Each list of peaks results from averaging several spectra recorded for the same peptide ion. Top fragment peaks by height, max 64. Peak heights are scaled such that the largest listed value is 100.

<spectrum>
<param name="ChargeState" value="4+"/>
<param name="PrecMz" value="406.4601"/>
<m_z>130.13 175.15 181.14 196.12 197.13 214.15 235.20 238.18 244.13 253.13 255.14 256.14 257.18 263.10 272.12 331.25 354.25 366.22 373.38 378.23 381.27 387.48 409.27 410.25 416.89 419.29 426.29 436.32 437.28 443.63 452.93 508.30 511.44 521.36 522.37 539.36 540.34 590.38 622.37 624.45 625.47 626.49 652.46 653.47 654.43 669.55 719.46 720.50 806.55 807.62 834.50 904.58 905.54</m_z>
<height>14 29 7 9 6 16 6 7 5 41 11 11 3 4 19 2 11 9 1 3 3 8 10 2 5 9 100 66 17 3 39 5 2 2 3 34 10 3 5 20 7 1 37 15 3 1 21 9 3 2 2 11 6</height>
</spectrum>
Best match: RGPDILHDPWFNR [0.99]
Mods: none | Molecular formula: C74H107N23O19 | Monoisotopic mass: 1621.8114 Da | Bonds covered: 9 of 12 | Order taken from the database: R1-G2, P3-D4, F11-N12
What each peak is:
b4	426.29
y3	436.32
b8^2	452.93
b6	652.46
b5	539.36
y1	175.15
y5	719.46
y2-NH3	272.12
y3 iso1	437.28
b2	214.15
b6 iso1	653.47
b8	904.58
b5 iso1	540.34
y5 iso1	720.50
y3-NH3	419.29
b2-H2O	196.12
b8 iso1	905.54
y4	622.37
y9-H2O^2	590.38
b5-NH3	522.37
y6	834.50
b5-H2O	521.36

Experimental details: The sample was obtained from Zea mays. Fragmentation was carried out by HCD. Expect fragment mass errors of up to 0.5 m/z.